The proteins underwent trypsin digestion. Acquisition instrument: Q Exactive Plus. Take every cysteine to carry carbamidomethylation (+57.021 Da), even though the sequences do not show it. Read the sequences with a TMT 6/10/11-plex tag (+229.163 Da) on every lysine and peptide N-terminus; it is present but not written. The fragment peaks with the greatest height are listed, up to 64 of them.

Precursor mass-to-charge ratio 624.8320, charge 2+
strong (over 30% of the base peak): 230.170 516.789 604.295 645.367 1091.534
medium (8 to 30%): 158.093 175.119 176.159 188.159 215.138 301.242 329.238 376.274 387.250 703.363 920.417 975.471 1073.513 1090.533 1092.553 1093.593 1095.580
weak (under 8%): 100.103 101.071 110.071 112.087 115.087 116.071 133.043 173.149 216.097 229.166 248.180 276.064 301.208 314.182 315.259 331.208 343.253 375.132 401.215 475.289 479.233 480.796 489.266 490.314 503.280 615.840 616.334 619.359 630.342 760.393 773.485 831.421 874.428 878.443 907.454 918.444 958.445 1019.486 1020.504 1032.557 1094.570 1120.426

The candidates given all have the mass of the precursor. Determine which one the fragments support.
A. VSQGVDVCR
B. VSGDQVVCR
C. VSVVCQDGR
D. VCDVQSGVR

(D)

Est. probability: 99%
Explained peaks:
101.071  imm. Q
112.087  imm. R-NH3
133.043  imm. C(cam)
158.093  y1-NH3
175.119  y1
230.170  whole tag
301.242  a1
314.182  y3-NH3
329.238  b1
331.208  y3
375.132  int CDV
401.215  y4-NH3
489.266  b2
604.295  b3
645.367  y6
703.363  b4
760.393  y7
831.421  b5
920.417  y8
958.445  b7-NH3
975.471  b7